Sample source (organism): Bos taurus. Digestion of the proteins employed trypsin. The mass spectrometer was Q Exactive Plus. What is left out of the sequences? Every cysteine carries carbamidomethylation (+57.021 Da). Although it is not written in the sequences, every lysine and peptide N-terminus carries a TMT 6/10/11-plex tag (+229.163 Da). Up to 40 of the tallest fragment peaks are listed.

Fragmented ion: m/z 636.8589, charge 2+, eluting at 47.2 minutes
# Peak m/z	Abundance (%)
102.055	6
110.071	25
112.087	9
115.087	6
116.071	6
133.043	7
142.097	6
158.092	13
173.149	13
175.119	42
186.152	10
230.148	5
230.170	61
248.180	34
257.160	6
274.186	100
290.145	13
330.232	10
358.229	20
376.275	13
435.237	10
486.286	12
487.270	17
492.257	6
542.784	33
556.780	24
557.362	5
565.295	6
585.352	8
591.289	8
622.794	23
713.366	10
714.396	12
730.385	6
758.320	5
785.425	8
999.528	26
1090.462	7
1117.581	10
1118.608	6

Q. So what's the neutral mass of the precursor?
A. That works out to 1271.703 Da: (m/z − 1.00728) × 2.

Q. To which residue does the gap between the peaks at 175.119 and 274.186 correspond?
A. The separation is 99.067, consistent with valine (V) at residue mass 99.068.

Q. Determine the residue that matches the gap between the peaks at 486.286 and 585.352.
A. The distance between the peaks is 99.066, which fits the residue mass of valine (V), 99.068.

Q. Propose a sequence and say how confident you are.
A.
1. QQVEAVDVR | confident

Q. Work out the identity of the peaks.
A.
* 274.186 = y2
* 230.170 = intact tag
* 175.119 = y1
* 999.528 = b7
* 358.229 = b1
* 158.092 = y1-NH3
* 714.396 = b4
* 486.286 = b2
* 330.232 = a1
* 112.087 = imm. R-NH3
* 585.352 = b3
* 102.055 = imm. E
* 257.160 = y2-NH3
* 557.362 = a3

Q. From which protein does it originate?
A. Apolipoprotein B (APOB, E1BNR0), residues 2278 to 2286.

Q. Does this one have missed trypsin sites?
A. No.

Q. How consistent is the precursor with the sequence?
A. theoretical_mz=636.8591; error=-0.3 ppm.

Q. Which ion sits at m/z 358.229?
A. The signal at m/z 358.229 corresponds to b1, namely the first residue (Q), charge 1+.